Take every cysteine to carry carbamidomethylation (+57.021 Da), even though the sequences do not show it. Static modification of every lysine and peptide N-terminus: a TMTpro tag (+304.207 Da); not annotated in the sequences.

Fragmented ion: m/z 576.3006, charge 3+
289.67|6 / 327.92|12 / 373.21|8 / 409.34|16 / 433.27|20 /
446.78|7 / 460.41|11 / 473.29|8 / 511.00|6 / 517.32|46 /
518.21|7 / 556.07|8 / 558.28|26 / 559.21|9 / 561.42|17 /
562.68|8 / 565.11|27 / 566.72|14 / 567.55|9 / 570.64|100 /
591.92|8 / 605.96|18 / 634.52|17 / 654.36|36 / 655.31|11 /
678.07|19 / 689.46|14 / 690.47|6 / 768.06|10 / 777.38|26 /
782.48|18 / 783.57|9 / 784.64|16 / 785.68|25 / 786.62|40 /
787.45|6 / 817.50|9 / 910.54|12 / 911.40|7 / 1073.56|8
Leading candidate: QQQQQQHGSPTR (confidence 99%)
Monoisotopic mass: 1725.8831 Da; Error: -1.8 ppm; Bond coverage: 10 of 11; Protein's organism: Homo sapiens; Measured neutral mass: 1725.880 Da
Fragment annotation:
327.92: y6^2+
373.21: y3
409.34: b4^2+
433.27: b1
446.78: y8-H2O^2+
460.41: y4
473.29: b5^2+
511.00: y9-H2O^2+
517.32: y5
518.21: y5 M+1
561.42: b2
570.64: prec-H2O^3+
605.96: b7^2+
634.52: b8^2+
654.36: y6
655.31: y6 M+1
678.07: b9^2+
689.46: b3
690.47: b3 M+1
768.06: b11-H2O^2+
777.38: b11^2+
782.48: y7
783.57: y7 M+1
817.50: b4
910.54: y8
911.40: y8 M+1
1073.56: b6

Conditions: Organism(s): Homo sapiens. The sample: strain: HEK293A; material: cells; extract: streptavidin pulldown of biotinylated proteins; multiplexed conditions: Galphaq(Q209L)-TurboID, Galphaq(wild type)-TurboID, TurboID-CaaX control. Proteins were digested with trypsin. Precursors were fragmented using CID; instrument: Orbitrap Fusion. MS2 resolution: low (0.5 m/z tolerance).